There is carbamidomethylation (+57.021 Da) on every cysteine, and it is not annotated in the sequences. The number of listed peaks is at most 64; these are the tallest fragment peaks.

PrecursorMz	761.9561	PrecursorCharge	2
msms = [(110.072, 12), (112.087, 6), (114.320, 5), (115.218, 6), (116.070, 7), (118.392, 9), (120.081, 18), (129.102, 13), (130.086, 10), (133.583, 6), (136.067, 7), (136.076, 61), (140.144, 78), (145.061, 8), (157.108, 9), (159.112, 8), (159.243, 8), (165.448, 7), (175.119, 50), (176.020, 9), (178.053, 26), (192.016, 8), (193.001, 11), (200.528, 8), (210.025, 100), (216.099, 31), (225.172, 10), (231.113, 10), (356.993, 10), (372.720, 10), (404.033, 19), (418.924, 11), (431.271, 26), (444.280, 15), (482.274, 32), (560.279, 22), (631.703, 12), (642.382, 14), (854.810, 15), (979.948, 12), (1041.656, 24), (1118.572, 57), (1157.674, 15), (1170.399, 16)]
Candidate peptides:
#1 RLPDAVVIIDQKR, 0.90
PTMs: none; Chemical formula: C67H119N21O19; Precursor error: -1.0 ppm; Backbone bonds with an ion: 3 of 12; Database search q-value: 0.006; Neutral mass: 1521.898 Da; Stretches of unproven order: R1-D4, A5-D10, Q11-K12
Matched peaks:
175.119: y1
482.274: b4
431.271: y3
1041.656: y9
157.108: y1-H2O
112.087: immonium R-NH3

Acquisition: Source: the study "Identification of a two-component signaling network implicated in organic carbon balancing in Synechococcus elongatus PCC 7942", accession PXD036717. The sample analysed here came from Synechococcus elongatus PCC 7942 = FACHB-805. Conditions of this sample: strain: PCC 7942; material: cells; genotype: sucrose export strain (CscB-SPS); extract: streptavidin-enriched biotinylated proteins; comparison: ManS-APEX2 bait versus parent strain without fusion. enzyme=trypsin. Acquisition was done on Q Exactive. Fragment m/z values are singly charged equivalents where a charge could be assigned, and as recorded otherwise.